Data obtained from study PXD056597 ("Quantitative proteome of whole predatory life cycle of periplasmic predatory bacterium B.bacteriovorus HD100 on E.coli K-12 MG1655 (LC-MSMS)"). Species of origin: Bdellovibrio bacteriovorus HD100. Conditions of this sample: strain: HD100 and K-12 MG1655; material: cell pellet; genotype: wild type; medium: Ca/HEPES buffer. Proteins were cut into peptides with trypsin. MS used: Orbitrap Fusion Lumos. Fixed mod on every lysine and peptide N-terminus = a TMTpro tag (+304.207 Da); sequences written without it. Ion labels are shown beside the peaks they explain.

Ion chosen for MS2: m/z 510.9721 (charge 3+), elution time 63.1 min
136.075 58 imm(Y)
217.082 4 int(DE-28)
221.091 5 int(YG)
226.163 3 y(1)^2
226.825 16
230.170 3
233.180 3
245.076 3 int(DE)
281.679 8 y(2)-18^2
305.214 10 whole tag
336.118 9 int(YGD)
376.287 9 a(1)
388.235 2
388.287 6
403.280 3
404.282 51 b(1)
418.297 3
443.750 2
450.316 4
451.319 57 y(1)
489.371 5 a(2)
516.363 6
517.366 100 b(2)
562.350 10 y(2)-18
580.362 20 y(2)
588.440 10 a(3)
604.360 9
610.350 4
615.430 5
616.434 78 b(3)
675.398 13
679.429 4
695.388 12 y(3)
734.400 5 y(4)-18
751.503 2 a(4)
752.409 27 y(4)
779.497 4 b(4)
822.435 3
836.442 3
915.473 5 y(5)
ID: VLVYGDEK - 0.99
Mods: only the fixed ones
Chemical formula: C58[13C]14H117N11[15N]4O20
Share of listed intensity explained: 85%
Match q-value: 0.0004
Organism: Bdellovibrio bacteriovorus
Order taken from the database: none